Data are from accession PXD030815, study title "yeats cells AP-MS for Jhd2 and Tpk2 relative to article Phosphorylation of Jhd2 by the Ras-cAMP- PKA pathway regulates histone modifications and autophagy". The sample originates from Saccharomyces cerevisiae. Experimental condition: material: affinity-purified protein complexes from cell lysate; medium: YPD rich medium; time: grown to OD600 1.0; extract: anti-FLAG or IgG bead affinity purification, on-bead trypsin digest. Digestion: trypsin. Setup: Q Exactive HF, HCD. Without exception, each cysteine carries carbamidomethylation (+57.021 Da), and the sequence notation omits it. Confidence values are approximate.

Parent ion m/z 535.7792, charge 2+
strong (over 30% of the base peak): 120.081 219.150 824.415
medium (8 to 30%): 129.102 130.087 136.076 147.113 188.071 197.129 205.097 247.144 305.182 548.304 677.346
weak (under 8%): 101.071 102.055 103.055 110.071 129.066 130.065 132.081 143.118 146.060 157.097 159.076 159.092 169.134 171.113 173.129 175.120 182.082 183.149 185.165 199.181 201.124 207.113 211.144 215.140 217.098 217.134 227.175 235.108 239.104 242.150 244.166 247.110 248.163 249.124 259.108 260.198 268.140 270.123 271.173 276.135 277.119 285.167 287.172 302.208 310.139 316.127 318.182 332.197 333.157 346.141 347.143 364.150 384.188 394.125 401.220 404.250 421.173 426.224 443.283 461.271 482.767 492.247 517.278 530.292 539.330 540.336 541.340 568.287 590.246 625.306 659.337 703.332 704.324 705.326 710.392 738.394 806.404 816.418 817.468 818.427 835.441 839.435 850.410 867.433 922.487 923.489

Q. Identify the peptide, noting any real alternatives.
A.
- FVFESGVGTK - 99%

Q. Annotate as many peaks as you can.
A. y1+ 147.113, y2+ 248.163, y3+ 305.182, y4+ 404.250, y5+ 461.271, y6+ 548.304, y7+ 677.346, y8+ 824.415, y9+ 923.489, b2+ 247.144, y1-H2O+ 129.102, y1-NH3+ 130.087, y3-H2O+ 287.172, y6-H2O+ 530.292, y7-H2O+ 659.337, y8-H2O+ 806.404, a2+ 219.150, int GV 157.097, int GT 159.076, int FE-CO 249.124, int FE-H2O 259.108, int FE 277.119, int FES-H2O 346.141, int FES 364.150, int FESG 421.173, imm. E 102.055, imm. F 120.081